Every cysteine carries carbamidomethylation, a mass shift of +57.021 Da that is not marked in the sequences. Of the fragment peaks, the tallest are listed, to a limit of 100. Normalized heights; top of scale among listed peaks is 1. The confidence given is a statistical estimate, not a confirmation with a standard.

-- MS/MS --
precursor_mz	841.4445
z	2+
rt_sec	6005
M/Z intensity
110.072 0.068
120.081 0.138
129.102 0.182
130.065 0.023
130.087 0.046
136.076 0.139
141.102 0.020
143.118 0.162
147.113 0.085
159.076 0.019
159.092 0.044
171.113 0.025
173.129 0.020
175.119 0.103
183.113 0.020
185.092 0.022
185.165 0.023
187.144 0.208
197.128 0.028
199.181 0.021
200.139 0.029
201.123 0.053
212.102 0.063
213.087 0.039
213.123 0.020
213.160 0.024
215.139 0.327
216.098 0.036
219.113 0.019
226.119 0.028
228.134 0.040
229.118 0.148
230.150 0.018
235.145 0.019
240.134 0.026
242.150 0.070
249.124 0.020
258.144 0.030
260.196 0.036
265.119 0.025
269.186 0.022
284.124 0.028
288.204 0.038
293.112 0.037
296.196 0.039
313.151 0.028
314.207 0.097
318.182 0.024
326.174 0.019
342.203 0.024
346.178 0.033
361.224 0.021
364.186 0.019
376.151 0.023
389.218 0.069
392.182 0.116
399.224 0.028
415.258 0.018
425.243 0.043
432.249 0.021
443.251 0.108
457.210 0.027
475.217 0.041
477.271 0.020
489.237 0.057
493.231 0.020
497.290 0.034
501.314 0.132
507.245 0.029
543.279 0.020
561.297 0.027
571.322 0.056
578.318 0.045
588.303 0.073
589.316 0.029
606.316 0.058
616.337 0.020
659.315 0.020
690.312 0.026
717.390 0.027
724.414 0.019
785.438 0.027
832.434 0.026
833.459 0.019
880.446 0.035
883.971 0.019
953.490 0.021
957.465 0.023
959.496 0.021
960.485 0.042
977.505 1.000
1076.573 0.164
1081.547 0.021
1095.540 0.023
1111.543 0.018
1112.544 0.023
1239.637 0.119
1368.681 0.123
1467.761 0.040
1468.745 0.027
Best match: TLVEYVPYTDNVIR
Confidence in the match: 0.99
Elemental formula: C77H120N18O24
Calculated mass: 1680.8723 Da
Share of listed intensity explained: 61%
Bonds covered: 11 of 13
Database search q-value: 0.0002
Protein match: MICOS complex subunit MIC60 (GEV33_005473, A0A8J6HN59)
Organism: Tenebrio molitor
Measured neutral mass: 1680.874 Da
Residues whose order the peaks leave open: T1-L2, N11-V12
Interpreted peaks: 136.076: imm Y | 175.119: y1 | 185.165: internal-LV-28 | 187.144: a2 | 197.128: b2-18 | 201.123: internal-VE-28 | 213.160: internal-LV | 215.139: b2 | 229.118: internal-VE | 265.119: internal-YT | 288.204: y2 | 293.112: internal-EY | 296.196: b3-18 | 314.207: b3 | 342.203: internal-LVE | 392.182: internal-VEY | 415.258: a4 | 425.243: b4-18 | 443.251: b4 | 489.237: internal-EYVP | 501.314: y4 | 578.318: a5 | 588.303: b5-18 | 606.316: b5 | 616.337: y5 | 690.312: internal-PYTDNV | 717.390: y6 | 832.434: prec-18^2 | 880.446: y7 | 959.496: y8-18 | 960.485: y8-17 | 977.505: y8 | 1076.573: y9 | 1239.637: y10 | 1368.681: y11 | 1467.761: y12

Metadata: Sampled organism(s): Tenebrio molitor. The study profiles the proteomes of adult yellow mealworm gonads to follow reproductive ageing. Ovaries and testes were taken from one eclosion cohort at 1, 20 and 50 days after eclosion: newly emerged adults, peak oviposition and post-peak. Sample details: material: ovary; time: 1 days post-eclosion. Protease for the digest: trypsin. Peptides were fragmented with HCD and the spectra were recorded on Q Exactive HF.